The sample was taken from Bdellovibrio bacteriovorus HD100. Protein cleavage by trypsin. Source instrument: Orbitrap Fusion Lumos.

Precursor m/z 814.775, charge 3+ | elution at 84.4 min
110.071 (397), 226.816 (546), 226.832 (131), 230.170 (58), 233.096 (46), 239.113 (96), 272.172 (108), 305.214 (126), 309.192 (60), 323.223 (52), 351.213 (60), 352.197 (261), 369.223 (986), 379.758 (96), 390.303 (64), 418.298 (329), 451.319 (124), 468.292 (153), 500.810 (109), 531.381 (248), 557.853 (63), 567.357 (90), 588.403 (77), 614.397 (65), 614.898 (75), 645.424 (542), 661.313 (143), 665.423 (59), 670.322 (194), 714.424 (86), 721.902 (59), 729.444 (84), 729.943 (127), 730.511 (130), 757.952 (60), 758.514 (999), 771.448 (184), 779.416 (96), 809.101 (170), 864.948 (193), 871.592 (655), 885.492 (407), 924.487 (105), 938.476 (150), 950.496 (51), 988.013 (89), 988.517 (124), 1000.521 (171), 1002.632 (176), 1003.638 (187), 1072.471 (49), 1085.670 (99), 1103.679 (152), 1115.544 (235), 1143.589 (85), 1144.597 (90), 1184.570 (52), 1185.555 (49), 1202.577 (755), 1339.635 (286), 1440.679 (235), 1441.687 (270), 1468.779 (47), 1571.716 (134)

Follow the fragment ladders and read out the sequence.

In neutral form, the 3+ precursor at m/z 814.775 has a mass of 2441.303 Da.

y series | from C-terminus | start H2O + H+ (19.018):
y2 272.172: +253.154 = maybe P + R; order not shown
y3 369.223: +97.051 = P
y4 468.292: +99.069 = V
y5 567.357: +99.065 = V
y6 714.424: +147.067 = F
y7 771.448: +57.024 = G
y8 885.492: +114.044 = N
y9 1000.521: +115.029 = D
y10 1115.544: +115.023 = D
y11 1202.577: +87.033 = S
y12 1339.635: +137.058 = H
y13 1440.679: +101.044 = T
y14 1571.716: +131.037 = M
Gap between the last y ion and the whole peptide (MH+): 870.59 = a stretch of undetermined residues

b-ion ladder, read starting at the N-terminus, from a single proton (1.007):
b1 418.298: +417.291 = L/I with the terminal +304.21
b2 531.381: +113.083 = L/I
b3 588.403: +57.022 = G
b4 645.424: +57.021 = G
b5 758.514: +113.090 = L/I
b6 871.592: +113.078 = L/I
b7 1002.632: +131.040 = M
b8 1103.679: +101.047 = T

From these steps alone: (tmtpro)-LLGGLLMTHSDDNGFVVP(253.154 Da). L is written for L/I.

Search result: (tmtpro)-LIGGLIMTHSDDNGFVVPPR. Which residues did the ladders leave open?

253.154: PR, 253.154 by calculation
Total: 2441.306 Da calculated, 2441.303 Da from the precursor.

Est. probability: 99%
Fragment annotation:
| m/z | ion |
|---|---|
| 110.071 | immonium H |
| 233.096 | internal-MT |
| 239.113 | internal-TH |
| 272.172 | y2 |
| 305.214 | whole tag |
| 351.213 | y3-H2O |
| 352.197 | y3-NH3 |
| 369.223 | y3 |
| 390.303 | a1 |
| 418.298 | b1 |
| 468.292 | y4 |
| 531.381 | b2 |
| 567.357 | y5 |
| 588.403 | b3 |
| 645.424 | b4 |
| 661.313 | y12-H2O²⁺ |
| 670.322 | y12²⁺ |
| 714.424 | y6 |
| 721.902 | b11²⁺ |
| 730.511 | a5 |
| 758.514 | b5 |
| 771.448 | y7 |
| 779.416 | b12²⁺ |
| 809.101 | parent-NH3³⁺ |
| 864.948 | b14²⁺ |
| 871.592 | b6 |
| 885.492 | y8 |
| 938.476 | b15²⁺ |
| 988.013 | b16²⁺ |
| 988.517 | b16²⁺ isotope |
| 1000.521 | y9 |
| 1002.632 | b7 |
| 1003.638 | b7 isotope |
| 1085.670 | b8-H2O |
| 1103.679 | b8 |
| 1115.544 | y10 |
| 1184.570 | y11-H2O |
| 1185.555 | y11-NH3 |
| 1202.577 | y11 |
| 1339.635 | y12 |
| 1440.679 | y13 |
| 1441.687 | y13 isotope |
| 1571.716 | y14 |